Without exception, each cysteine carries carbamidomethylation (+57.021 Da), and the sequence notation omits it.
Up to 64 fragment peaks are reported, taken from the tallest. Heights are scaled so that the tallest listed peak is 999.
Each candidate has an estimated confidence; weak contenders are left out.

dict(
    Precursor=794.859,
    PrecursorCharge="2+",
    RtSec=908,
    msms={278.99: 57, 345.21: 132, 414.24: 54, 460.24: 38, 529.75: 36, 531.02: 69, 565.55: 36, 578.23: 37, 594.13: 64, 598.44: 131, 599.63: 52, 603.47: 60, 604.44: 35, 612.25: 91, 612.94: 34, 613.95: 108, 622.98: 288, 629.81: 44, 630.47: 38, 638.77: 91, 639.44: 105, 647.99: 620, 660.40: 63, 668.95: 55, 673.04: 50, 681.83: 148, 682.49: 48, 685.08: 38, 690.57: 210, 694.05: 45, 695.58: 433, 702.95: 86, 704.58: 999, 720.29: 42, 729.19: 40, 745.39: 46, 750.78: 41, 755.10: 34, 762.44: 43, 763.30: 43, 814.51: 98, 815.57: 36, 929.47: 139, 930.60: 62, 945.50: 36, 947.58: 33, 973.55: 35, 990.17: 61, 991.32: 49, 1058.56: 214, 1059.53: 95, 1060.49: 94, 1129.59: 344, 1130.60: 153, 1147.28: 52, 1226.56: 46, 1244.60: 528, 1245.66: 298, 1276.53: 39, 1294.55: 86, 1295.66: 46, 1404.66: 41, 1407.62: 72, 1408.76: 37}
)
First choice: AISGLRSEDEADYY
Probability: 0.99
Modifications: none
Theoretical neutral mass: 1587.7053 Da
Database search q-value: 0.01
Protein match: Immunoglobulin lambda variable 1-47 (IGLV1-47, P01700)
Position in protein: 94-107
Observed mass: 1587.703 Da
Peak labels: 345.21 y2; 414.24 a5; 460.24 y3; 598.44 b6; 599.63 b6 isotope; 613.95 b12-H2O^2; 622.98 b12^2; 660.40 y5; 695.58 b13-H2O^2; 702.95 y12^2; 704.58 b13^2; 814.51 b8; 815.57 b8 isotope; 929.47 b9; 930.60 b9 isotope; 1058.56 b10; 1059.53 b10 isotope; 1129.59 b11; 1130.60 b11 isotope; 1226.56 b12-H2O; 1244.60 b12; 1245.66 b12 isotope; 1404.66 y12; 1407.62 b13; 1408.76 b13 isotope

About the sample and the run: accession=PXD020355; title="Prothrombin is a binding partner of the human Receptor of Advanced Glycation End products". Taxon: Homo sapiens. Experimental condition: material: plasma; extract: pull-down eluate, SDS-PAGE gel band, trypsin and chymotrypsin in-gel digest; fraction: gel spot 18. The proteins had been digested by chymotrypsin. Recorded with CID fragmentation (instrument: LTQ Orbitrap). Low-resolution MS/MS; allow 0.5 m/z on fragment masses.